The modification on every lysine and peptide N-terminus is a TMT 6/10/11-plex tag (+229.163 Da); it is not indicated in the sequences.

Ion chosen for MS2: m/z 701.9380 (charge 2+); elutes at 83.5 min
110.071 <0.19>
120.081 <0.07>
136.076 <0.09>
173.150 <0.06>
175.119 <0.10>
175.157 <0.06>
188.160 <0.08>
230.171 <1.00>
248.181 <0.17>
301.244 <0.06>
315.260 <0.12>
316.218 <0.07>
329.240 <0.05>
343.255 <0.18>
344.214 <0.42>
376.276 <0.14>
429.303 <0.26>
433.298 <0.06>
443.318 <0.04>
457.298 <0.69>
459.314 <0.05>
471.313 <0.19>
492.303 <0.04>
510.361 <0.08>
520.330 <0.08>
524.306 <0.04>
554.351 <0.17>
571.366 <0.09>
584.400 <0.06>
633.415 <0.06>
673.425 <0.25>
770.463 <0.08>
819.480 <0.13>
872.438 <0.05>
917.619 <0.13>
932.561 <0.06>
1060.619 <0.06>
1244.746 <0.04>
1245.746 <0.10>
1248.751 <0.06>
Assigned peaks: 376.276 [y1+ +K] | 433.298 [y2+ +G] | 520.330 [y3+ +S] | 633.415 [y4+ +L] | 819.480 [y6+ +GE] | 932.561 [y7+ +I] | 1060.619 [y8+ +Q] | 343.255 [b1+ +L] | 471.313 [b2+ +Q] | 584.400 [b3+ +I] | 770.463 [b5+ +GE] | 315.260 [a1+] | 443.318 [a2+] | 230.171 [cleaved tag]
Hits:
- LQIGELSGK - secure
Modifications: only the fixed ones
Molecular formula: C57[13C]8H113N13[15N]2O18
Error: +1.2 ppm
Matched intensity: 40%
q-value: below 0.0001
Source protein: Microtubule cross-linking factor 2 (MTCL2, O94964)
Location: 578-586
Species: Homo sapiens
Neutral mass: 1401.861 Da

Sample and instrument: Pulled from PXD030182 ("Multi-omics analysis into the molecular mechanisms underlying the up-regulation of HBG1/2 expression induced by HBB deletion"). Species: Homo sapiens. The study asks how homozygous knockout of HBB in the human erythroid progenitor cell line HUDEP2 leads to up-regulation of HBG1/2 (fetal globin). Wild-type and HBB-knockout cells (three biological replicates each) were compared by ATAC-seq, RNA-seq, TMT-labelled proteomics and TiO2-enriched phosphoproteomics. Proteins were proteolysed with trypsin. These are HCD spectra acquired on LTQ Orbitrap.